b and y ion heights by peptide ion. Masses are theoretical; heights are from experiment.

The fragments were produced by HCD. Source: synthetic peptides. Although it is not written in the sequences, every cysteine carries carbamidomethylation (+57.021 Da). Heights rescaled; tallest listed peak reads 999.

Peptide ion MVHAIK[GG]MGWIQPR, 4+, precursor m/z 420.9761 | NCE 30
136.589	50	y2++
175.119	380	y1+
231.116	30	b2+
257.161	30	y4++
272.172	999	y2+
368.175	250	b3+
400.230	699	y3+
439.212	250	b4+
491.752	40	b8++
513.314	350	y4+
552.296	150	b5+
565.300	30	y8++
584.791	60	b9++
699.394	50	y5+
756.415	90	y6+
794.434	70	b6+
925.475	60	b7+
982.496	50	b8+

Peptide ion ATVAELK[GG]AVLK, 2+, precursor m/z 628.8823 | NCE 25
147.113	210	y1+
173.092	190	b2+
260.197	240	y2+
272.160	140	b3+
343.198	200	b4+
359.265	120	y3+
430.302	240	y4+
457.787	30	y7++
472.240	140	b5+
493.306	190	y8++
542.840	579	y9++
585.324	100	b6+
593.364	130	y10++
672.440	460	y5+
785.524	490	y6+
827.462	100	b7+
898.499	60	b8+
914.567	719	y7+
985.604	999	y8+
997.568	170	b9+
1084.672	260	y9+
1110.652	180	b10+

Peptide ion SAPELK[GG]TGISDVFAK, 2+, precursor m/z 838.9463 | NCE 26
147.113	30	y1+
159.076	10	b2+
218.150	50	y2+
365.218	50	y3+
385.172	30	b4+
464.287	30	y4+
498.256	30	b5+
579.314	20	y5+
646.864	50	y11++
666.346	50	y6+
740.394	70	b6+
759.912	999	y13++
779.430	10	y7+
795.430	10	y14++
836.451	90	y8+
841.441	30	b7+
937.499	180	y9+
1011.547	20	b9+
1179.637	100	y10+
1292.721	30	y11+
1312.674	10	b12+

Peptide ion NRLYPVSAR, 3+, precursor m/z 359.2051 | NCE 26
175.119	140	y1+
246.156	40	y2+
265.158	250	y5++
271.151	140	b2+
274.153	40	b4++
322.679	90	b5++
333.188	819	y3+
384.235	490	b3+
432.257	360	y4+
481.283	20	y8++
529.309	539	y5+
547.299	999	b4+
743.420	10	b6+

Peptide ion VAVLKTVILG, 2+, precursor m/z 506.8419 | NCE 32
171.113	719	b2+
189.123	769	y2+
270.181	290	b3+
302.207	30	y3+
383.265	130	b4+
412.784	20	b8++
511.360	120	b5+
612.408	270	b6+
630.419	170	y6+
711.476	559	b7+
743.503	230	y7+
824.560	999	b8+
842.571	210	y8+
913.608	100	y9+